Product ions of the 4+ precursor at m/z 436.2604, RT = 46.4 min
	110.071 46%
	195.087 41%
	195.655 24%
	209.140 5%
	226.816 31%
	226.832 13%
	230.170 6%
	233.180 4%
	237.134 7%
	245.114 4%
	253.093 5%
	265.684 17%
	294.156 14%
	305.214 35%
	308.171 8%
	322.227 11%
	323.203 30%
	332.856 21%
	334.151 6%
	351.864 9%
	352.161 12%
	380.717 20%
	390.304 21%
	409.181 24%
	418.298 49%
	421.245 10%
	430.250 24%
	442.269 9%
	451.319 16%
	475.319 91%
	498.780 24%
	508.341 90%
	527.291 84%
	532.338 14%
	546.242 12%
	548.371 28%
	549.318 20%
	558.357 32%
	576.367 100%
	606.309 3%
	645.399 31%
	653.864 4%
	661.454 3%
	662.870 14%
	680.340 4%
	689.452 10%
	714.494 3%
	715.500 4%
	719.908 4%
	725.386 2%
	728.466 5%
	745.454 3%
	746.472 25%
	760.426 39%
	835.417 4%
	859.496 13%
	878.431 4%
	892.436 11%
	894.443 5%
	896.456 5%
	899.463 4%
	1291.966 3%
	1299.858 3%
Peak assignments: 451.32 is y1; 508.34 is y2; 645.40 is y3; 323.20 is y3++; 760.43 is y4; 380.72 is y4++; 859.50 is y5; 430.25 is y5++; 498.78 is y6++; 332.86 is y6+++; 527.29 is y7++; 351.86 is y7+++; 662.87 is y10++; 418.30 is b1; 475.32 is b2; 576.37 is b3; 689.45 is b4; 746.47 is b5; 442.27 is b6++; 549.32 is b8++; 421.25 is y5-H2O++; 653.86 is y10-H2O++; 558.36 is b3-H2O; 728.47 is b5-H2O; 390.30 is a1; 548.37 is a3; 661.45 is a4; 195.09 is GH internal; 209.14 is HV-CO internal; 237.13 is HV internal; 253.09 is DH internal; 294.16 is GHV internal; 308.17 is IGH internal; 352.16 is HVD internal; 409.18 is GHVD internal; 110.07 is immonium H; 305.21 is whole tag
Leading candidate: (tmtpro)-IGTIGHVDHGK(tmtpro)
How sure: 99%
Mods: a TMTpro tag on the N-terminus and a TMTpro tag on K11 | Error: -0.4 ppm | Share of listed intensity explained: 83% | Backbone bonds with an ion: 10 of 10 | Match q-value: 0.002 | Source protein: Elongation factor Tu (tuf, Q6MJ00) | Position in protein: 15-25 | Species: Bdellovibrio bacteriovorus | Cleavage: one end was not made by the enzyme

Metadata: The proteins underwent trypsin digestion. Instrument = Orbitrap Fusion Lumos.